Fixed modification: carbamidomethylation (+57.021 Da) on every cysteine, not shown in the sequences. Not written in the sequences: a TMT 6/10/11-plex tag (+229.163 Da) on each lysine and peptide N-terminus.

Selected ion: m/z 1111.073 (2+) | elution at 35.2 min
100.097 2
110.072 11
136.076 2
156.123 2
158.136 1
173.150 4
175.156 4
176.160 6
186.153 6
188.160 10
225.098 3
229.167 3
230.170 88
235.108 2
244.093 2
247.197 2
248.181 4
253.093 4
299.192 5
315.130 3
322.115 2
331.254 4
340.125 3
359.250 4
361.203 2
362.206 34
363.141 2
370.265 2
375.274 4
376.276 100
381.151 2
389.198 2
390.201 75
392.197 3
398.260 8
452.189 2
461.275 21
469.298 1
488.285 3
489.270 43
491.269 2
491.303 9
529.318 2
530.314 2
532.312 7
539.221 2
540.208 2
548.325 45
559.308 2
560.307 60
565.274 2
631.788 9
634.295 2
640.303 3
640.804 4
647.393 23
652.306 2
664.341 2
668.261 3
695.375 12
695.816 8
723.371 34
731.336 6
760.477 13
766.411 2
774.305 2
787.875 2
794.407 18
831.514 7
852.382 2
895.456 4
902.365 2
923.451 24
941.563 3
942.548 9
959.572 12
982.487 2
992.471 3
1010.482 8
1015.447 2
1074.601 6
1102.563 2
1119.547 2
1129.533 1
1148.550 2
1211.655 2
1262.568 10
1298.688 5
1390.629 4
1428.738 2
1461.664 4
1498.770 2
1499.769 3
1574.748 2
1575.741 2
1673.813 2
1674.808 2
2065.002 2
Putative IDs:
#1 CVAYAESHDQALVGDK (confidence 99%)
Modified residues: only the fixed ones
Share of listed intensity explained: 87%
Bonds covered: 15 of 15
Precursor neutral mass: 2220.131 Da
Order not shown by the fragments: none
Labelled peaks: H immonium = 110.072; Y immonium = 136.076; internal-SH = 225.098; cleaved tag = 230.170; internal-AY = 235.108; internal-DQ = 244.093; internal-HD = 253.093; internal-DQA = 315.130; internal-SHD-H2O = 322.115; internal-SHD = 340.125; y1-NH3 = 359.250; a1 = 362.206; y1 = 376.276; internal-HDQ = 381.151; b1 = 390.201; internal-HDQA = 452.189; a2 = 461.275; b2 = 489.270; y2 = 491.303; y3-H2O = 530.314; a3 = 532.312; y3 = 548.325; b3 = 560.307; b8-H2O++ = 565.274; b9++ = 631.788; y4 = 647.393; a4 = 695.375; b10++ = 695.816; b4 = 723.371; b11++ = 731.336; y5 = 760.477; a5 = 766.411; b12++ = 787.875; b5 = 794.407; y6 = 831.514; a6 = 895.456; b6 = 923.451; y7-H2O = 941.563; y7-NH3 = 942.548; y7 = 959.572; a7 = 982.487; b7-H2O = 992.471; b7 = 1010.482; y8 = 1074.601; precursor-NH3++ = 1102.563; b8-H2O = 1129.533; y9 = 1211.655; b9 = 1262.568; y10 = 1298.688; b10 = 1390.629; b11 = 1461.664; y12 = 1498.770; y12 13C = 1499.769; b12 = 1574.748; b12 13C = 1575.741; b13 = 1673.813; b13 13C = 1674.808

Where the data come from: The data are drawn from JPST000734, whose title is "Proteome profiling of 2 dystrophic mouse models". Species of origin: Mus musculus. Sample conditions: strain: C57BL/6 background; material: tibialis anterior muscle; health: mixed: healthy and Duchenne muscular dystrophy models; time: 16 weeks of age; multiplexed genotypes: wild type, mdx, mdx52 (3 mice each); fraction: IEF fraction 47. The digest was prepared with trypsin. The peptide ions were fragmented by HCD; the mass spectrometer was Q Exactive.